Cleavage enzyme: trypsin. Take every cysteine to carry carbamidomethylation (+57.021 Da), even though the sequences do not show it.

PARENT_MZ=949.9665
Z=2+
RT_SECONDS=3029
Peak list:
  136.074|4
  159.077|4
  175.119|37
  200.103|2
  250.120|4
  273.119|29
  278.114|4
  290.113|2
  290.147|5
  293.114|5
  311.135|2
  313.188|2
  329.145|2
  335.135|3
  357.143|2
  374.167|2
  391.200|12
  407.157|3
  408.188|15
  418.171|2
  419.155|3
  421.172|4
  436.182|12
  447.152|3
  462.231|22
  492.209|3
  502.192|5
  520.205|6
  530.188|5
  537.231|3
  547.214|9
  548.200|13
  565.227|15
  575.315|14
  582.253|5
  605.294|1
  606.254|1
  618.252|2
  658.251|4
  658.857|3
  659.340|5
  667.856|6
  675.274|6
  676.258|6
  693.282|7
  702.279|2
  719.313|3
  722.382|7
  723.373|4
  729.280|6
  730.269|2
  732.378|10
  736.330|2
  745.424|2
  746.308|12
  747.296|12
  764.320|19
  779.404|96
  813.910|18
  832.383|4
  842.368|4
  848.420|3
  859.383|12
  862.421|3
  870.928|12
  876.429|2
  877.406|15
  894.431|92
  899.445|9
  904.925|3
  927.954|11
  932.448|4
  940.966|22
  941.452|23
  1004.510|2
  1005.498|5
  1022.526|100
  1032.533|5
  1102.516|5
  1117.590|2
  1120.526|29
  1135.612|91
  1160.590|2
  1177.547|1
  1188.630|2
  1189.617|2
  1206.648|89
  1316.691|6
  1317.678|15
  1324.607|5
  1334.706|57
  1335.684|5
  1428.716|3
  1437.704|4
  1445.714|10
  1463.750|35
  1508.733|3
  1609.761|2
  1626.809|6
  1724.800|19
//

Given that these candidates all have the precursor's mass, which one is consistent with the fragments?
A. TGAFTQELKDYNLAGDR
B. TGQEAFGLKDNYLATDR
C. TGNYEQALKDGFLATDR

Result: C, TGNYEQALKDGFLATDR.

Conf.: 99%
Ion assignments:
136.07,imm Y
159.08,b2
175.12,y1
200.10,int QA
250.12,int NY-CO
273.12,b3
278.11,int NY
290.15,y2
293.11,int YE
311.14,int EQA-H2O
313.19,int QAL
329.15,int EQA
335.14,int GNY
374.17,y3-NH3
407.16,int NYE
408.19,a4
418.17,b4-H2O
419.16,b4-NH3
421.17,int YEQ
436.18,b4
462.23,y4
492.21,int YEQA
537.23,a5
547.21,b5-H2O
548.20,b5-NH3
565.23,b5
575.32,y5
658.86,y12-H2O^2
659.34,y12-NH3^2
667.86,y12^2
675.27,b6-H2O
676.26,b6-NH3
693.28,b6
722.38,y6
723.37,y13-H2O^2
732.38,y13^2
736.33,a7
746.31,b7-H2O
747.30,b7-NH3
764.32,b7
779.40,y7
813.91,y14^2
862.42,y15-NH3^2
870.93,y15^2
876.43,y8-H2O
877.41,b8
894.43,y8
899.45,y16^2
940.97,precursor-H2O^2
941.45,precursor-NH3^2
1004.51,y9-H2O
1005.50,b9
1022.53,y9
1102.52,b10-H2O
1117.59,y10-H2O
1120.53,b10
1135.61,y10
1177.55,b11
1188.63,y11-H2O
1189.62,y11-NH3
1206.65,y11
1316.69,y12-H2O
1317.68,y12-NH3
1324.61,b12
1334.71,y12
1437.70,b13
1463.75,y13
1508.73,b14
1626.81,y14
1724.80,b16